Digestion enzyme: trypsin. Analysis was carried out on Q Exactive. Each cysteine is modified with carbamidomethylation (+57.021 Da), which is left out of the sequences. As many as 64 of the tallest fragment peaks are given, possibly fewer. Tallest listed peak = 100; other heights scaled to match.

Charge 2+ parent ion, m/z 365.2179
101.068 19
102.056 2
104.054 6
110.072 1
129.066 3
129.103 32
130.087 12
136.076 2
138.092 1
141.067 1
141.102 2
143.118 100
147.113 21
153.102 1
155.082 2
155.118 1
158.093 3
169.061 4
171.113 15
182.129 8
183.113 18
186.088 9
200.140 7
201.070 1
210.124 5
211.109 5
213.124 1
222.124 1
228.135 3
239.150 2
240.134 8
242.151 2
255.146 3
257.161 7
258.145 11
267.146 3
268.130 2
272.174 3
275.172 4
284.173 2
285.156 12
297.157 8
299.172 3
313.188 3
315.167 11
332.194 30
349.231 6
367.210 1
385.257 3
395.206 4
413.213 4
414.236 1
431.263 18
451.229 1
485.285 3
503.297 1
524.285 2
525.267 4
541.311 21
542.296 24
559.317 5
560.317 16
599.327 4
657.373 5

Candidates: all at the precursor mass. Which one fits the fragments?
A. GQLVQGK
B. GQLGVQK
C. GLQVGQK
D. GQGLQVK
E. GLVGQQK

C, i.e. GLQVGQK. Matched b and y ions: 5 for A, 5 for B, 7 for C, 2 for D and 4 for E.

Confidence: 0.99
Interpreted peaks:
mz,ion
129.103,y1-H2O
130.087,y1-NH3
143.118,a2
147.113,y1
153.102,b2-H2O
158.093,internal GQ-CO
171.113,b2
186.088,internal GQ
200.140,internal QV-CO
228.135,internal QV
242.151,internal LQ
257.161,y2-H2O
258.145,y2-NH3
275.172,y2
285.156,internal QVG
299.172,b3
315.167,y3-NH3
332.194,y3
413.213,internal QVGQ
414.236,y4-NH3
431.263,y4
542.296,y5-NH3
559.317,y5